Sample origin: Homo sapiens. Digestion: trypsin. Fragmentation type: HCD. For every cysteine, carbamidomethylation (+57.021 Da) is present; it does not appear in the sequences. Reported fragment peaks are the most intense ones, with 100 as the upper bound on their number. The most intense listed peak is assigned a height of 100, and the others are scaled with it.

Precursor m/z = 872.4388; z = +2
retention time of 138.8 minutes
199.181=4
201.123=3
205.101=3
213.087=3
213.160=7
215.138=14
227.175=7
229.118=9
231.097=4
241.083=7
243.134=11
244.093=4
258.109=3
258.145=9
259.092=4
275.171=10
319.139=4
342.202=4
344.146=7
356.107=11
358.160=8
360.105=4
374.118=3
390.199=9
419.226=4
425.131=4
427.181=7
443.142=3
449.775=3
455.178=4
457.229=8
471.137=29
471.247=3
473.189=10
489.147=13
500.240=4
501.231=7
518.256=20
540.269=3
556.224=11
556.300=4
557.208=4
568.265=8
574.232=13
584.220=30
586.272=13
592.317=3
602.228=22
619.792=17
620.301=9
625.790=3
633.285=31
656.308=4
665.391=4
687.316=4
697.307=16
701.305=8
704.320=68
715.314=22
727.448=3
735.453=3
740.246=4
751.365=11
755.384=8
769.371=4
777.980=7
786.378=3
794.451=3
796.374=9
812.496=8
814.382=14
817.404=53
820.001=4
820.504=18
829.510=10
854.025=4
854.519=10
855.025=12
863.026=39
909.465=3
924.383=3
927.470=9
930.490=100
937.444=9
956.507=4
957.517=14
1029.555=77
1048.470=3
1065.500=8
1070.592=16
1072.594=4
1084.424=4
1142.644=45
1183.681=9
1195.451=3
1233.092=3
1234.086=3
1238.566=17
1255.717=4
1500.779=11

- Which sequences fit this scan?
    EQ[+0.9840]DDLLVLLADQDQK (99%)

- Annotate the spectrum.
  internal LL-CO at 199.181, internal DL-CO at 201.123, internal LV at 213.160, internal LL at 227.175, internal DL at 229.118, a2 at 231.097, b2-H2O at 241.083, internal DQ at 244.093, y2-NH3 at 258.145, b2 at 259.092, y2 at 275.171, internal DLL at 342.202, internal DDL at 344.146, b3-H2O at 356.107, internal Q[+0.9840]DD at 360.105, b3 at 374.118, y3 at 390.199, y8-NH3 2+ at 457.229, b4-H2O at 471.137, internal Q[+0.9840]DDL at 473.189, b4 at 489.147, y4-H2O at 500.240, y4-NH3 at 501.231, y4 at 518.256, a5 at 574.232, b5-H2O at 584.220, b5 at 602.228, y5 at 633.285, a6 at 687.316, b6-H2O at 697.307, y6 at 704.320, b6 at 715.314, b7-H2O at 796.374, b7 at 814.382, y7 at 817.404, b8-H2O at 909.465, b8 at 927.470, y8 at 930.490, y9 at 1029.555, y10 at 1142.644, y11 at 1255.717

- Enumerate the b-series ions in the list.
  b2, b3, b4, b5, b6, b7 and b8.

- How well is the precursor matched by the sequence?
  We calculate m/z 872.4360, so the error is +3.2 ppm.

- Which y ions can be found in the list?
  y2, y3, y4, y5, y6, y7, y8, y9, y10 and y11.